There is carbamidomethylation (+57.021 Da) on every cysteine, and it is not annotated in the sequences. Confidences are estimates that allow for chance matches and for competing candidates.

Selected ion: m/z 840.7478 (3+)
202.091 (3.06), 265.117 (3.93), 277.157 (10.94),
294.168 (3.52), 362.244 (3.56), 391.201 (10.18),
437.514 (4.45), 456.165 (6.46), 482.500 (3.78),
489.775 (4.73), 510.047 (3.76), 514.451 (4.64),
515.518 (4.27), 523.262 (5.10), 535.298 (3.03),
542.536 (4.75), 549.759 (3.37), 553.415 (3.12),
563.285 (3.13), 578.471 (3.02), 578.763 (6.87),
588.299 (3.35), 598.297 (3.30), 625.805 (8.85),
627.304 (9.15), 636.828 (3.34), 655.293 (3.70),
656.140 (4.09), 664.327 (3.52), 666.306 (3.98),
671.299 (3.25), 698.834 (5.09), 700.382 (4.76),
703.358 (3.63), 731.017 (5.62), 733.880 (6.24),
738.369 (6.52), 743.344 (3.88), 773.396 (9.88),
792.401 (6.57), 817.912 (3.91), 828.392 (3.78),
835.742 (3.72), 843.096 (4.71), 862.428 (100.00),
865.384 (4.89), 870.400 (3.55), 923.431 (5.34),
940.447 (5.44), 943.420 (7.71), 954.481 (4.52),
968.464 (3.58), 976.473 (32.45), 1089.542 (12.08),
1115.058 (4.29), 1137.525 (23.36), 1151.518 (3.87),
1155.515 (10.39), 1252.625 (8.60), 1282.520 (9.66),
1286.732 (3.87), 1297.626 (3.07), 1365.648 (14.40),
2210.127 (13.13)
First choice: EYYLNSVANTIYLNPAGDLDFK (confidence 90%)
Modified residues: none; Calculated monoisotopic mass: 2519.2220 Da; Intensity explained: 50%; Bonds covered: 7 of 21; Precursor neutral mass: 2519.222 Da; Residues whose order the peaks leave open: E1-A8, P15-K22
Labelled peaks: y8 862.428, y9 976.473, y10 1089.542, y11 1252.625, y13²⁺ 733.880, b8 940.447, b10 1155.515, y2-NH3 277.157, y3-H2O 391.201, y15-NH3²⁺ 817.912, y20-H2O 2210.127, b8-NH3 923.431, b10-H2O 1137.525, a2 265.117

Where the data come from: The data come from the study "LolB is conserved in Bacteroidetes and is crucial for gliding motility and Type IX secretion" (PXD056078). The sample derives from Flavobacterium johnsoniae. The proteins had been digested by trypsin. Mass spectrometer: timsTOF Pro.